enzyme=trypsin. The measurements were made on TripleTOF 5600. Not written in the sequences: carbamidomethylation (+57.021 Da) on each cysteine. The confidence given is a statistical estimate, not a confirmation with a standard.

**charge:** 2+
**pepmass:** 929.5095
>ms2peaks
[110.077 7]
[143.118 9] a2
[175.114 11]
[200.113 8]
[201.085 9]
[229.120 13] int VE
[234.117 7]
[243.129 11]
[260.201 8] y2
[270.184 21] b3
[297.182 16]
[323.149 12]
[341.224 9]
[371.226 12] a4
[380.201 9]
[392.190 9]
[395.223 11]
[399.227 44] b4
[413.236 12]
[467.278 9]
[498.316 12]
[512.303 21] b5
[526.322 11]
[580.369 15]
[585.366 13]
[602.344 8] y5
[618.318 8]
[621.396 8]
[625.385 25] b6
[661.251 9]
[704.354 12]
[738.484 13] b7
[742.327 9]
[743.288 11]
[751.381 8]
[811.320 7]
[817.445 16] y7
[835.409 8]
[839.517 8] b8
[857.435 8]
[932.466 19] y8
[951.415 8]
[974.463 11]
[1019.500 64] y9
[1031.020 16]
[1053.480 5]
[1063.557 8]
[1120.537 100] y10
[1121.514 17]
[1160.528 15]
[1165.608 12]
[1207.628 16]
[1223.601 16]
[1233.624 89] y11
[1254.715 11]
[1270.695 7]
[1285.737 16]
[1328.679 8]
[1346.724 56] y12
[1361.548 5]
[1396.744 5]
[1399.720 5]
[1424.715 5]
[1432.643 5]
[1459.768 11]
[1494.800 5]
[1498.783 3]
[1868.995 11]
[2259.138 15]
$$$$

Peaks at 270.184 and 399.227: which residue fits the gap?
The gap is 129.043, which matches glutamate (E), residue mass 129.043.

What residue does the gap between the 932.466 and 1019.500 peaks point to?
A residue mass of 87.032, that of serine (S), matches the observed gap of 87.034.

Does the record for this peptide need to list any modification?
None.

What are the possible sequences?
1. GIVELLLTSDNTNEVLK	near certain

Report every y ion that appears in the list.
y2, y5, y7, y8, y9, y10, y11 and y12.

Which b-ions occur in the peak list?
b3, b4, b5, b6, b7 and b8.

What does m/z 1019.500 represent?
mz=1019.500; ion=y9; description=the last 9 residues (SDNTNEVLK), charge 1+